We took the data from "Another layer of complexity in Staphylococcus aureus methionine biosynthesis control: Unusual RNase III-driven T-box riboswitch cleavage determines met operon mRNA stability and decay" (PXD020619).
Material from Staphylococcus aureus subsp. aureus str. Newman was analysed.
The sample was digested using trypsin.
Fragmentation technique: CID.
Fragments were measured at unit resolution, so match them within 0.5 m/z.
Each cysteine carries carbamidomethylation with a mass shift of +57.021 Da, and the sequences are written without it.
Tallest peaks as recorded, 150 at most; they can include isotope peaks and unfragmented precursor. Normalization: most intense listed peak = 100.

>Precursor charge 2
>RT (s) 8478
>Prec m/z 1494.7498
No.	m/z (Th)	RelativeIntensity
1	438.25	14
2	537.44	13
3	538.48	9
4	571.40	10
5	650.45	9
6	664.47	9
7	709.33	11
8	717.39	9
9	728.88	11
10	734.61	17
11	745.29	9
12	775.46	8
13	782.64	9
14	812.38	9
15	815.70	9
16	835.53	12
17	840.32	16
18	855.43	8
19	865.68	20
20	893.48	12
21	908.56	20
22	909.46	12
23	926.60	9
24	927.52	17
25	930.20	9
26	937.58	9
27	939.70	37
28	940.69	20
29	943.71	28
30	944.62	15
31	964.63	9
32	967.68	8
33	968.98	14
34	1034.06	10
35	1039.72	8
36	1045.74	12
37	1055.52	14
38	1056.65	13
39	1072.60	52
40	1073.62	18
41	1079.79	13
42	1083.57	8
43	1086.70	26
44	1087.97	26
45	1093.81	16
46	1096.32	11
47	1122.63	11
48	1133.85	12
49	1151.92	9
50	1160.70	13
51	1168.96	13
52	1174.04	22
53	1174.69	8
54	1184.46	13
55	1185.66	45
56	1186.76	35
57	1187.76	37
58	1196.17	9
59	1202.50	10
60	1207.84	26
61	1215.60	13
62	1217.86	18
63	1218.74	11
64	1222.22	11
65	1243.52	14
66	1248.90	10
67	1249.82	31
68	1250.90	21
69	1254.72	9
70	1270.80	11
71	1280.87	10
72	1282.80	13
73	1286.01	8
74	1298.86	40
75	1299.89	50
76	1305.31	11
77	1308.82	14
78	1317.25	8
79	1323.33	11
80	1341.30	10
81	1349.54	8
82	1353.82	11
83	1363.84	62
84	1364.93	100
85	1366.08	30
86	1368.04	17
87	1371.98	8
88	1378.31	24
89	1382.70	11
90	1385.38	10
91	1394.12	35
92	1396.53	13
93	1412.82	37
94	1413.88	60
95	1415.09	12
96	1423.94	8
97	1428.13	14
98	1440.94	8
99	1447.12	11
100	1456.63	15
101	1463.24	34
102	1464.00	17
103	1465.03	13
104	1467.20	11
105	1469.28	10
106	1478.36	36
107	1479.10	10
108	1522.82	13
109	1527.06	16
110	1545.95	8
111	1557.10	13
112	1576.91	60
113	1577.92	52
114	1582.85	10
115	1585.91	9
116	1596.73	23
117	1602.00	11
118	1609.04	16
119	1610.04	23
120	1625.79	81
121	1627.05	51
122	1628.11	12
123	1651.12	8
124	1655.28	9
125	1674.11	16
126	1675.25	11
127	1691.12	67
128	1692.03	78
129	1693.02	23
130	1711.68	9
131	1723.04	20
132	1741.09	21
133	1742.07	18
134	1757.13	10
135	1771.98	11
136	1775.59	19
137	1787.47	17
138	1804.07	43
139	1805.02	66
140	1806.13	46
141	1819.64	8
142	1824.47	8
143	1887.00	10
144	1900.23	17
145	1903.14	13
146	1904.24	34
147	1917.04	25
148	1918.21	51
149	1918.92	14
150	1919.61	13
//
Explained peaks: 438.25 -> y4 | 537.44 -> y5 +V | 650.45 -> y6 +L | 939.70 -> y9 +GTM | 1086.70 -> y10 +F | 1249.82 -> y11 +Y | 1363.84 -> y12 +N | 1576.91 -> y14 +NV | 1691.12 -> y15 +N | 1804.07 -> y16 +L | 1917.04 -> y17 +L | 1072.60 -> b10 | 1185.66 -> b11 +L | 1298.86 -> b12 +L | 1412.82 -> b13 +N | 1903.14 -> b17 | 926.60 -> b9-NH3 | 1055.52 -> b10-NH3 | 1280.87 -> b12-H2O | 1270.80 -> a12 | 940.69 -> y9 M+1 | 1073.62 -> b10 M+1 | 1186.76 -> b11 M+1 | 1250.90 -> y11 M+1 | 1577.92 -> y14 M+1 | 1692.03 -> y15 M+1
Proposed peptide: GKATEEQAQELLNNVNYFGTMLVYAGK (0.99)
Chemical formula: C132H206N34O43S
Calculated monoisotopic mass: 2987.4699 Da
Intensity explained: 28%
Cleavages seen: 11 of 26
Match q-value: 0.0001
Species: Staphylococcus aureus
Order taken from the database: G1-E10, N14-V15, G19-M21, Y24-K27